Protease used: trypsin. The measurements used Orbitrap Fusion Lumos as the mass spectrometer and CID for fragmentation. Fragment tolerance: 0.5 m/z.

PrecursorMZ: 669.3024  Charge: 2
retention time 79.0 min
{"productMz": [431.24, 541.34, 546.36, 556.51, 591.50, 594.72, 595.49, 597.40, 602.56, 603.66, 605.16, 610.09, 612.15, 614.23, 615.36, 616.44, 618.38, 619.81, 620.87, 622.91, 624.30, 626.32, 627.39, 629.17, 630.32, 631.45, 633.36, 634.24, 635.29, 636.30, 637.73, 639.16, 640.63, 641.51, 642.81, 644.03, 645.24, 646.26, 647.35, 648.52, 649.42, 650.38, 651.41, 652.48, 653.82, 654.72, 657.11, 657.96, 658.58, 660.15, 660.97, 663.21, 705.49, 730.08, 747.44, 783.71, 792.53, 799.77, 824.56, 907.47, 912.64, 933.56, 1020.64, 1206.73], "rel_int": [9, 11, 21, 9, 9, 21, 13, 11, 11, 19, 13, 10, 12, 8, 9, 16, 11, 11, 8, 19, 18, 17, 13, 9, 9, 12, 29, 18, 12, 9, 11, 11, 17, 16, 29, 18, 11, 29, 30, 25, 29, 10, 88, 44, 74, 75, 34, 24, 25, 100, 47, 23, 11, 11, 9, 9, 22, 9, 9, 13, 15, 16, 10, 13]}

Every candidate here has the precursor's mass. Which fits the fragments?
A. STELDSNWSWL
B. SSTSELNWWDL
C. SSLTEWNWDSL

STELDSNWSWL, candidate A. Matching the b and y ions to the spectrum gives 11 for A, 2 for B and 2 for C.

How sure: 0.99
Ions assigned:
431.24,b4
546.36,b5
591.50,y4
615.36,b6-H2O
633.36,b6
660.15,p-H2O(2+)
705.49,y5
747.44,b7
792.53,y6
907.47,y7
933.56,b8
1020.64,y8 or b9
1206.73,b10